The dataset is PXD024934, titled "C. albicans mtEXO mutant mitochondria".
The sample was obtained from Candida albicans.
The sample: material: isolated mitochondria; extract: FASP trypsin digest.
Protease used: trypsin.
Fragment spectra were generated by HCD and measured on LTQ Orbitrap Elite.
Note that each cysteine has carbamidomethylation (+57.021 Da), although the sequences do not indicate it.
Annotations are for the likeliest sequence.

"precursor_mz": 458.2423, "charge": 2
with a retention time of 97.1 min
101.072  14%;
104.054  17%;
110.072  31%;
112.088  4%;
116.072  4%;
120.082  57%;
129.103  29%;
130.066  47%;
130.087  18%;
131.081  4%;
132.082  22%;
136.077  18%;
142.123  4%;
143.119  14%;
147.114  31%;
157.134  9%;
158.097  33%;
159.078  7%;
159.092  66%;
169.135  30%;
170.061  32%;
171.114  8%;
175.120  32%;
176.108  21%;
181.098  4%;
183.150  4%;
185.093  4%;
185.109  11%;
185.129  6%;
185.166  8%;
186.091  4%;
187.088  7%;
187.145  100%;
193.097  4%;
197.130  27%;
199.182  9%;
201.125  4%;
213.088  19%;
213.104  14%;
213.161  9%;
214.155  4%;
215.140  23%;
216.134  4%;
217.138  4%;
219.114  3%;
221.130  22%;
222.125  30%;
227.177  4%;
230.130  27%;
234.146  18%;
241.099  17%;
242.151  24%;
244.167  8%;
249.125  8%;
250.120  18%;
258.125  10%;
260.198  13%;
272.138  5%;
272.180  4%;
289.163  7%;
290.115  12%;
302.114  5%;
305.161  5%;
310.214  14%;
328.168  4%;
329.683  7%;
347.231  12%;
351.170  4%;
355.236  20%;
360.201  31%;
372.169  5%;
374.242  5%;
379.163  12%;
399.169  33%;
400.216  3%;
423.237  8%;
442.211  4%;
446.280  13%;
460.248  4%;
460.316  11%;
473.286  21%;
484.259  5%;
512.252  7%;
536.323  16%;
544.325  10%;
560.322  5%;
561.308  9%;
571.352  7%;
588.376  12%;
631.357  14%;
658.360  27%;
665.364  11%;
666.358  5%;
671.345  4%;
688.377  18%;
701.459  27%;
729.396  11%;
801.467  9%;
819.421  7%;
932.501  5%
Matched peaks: {"y1": 147.11, "y2": 260.20, "y3": 446.28, "y4": 561.31, "y5": 658.36, "y5^2": 329.68, "y6": 729.40, "b2": 258.13, "y1-H2O": 129.10, "y1-NH3": 130.09, "a2": 230.13, "immonium W": 159.09}
Sequences that fit: {"WAPDWLK": "99%"}
Elemental formula: C46H62N10O10; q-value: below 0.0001
Probably mixed in: TLIQLLSK (2+), giving b2 215.14, y2 234.15, y3 347.23, y4 460.32, y5 588.38, y6 701.46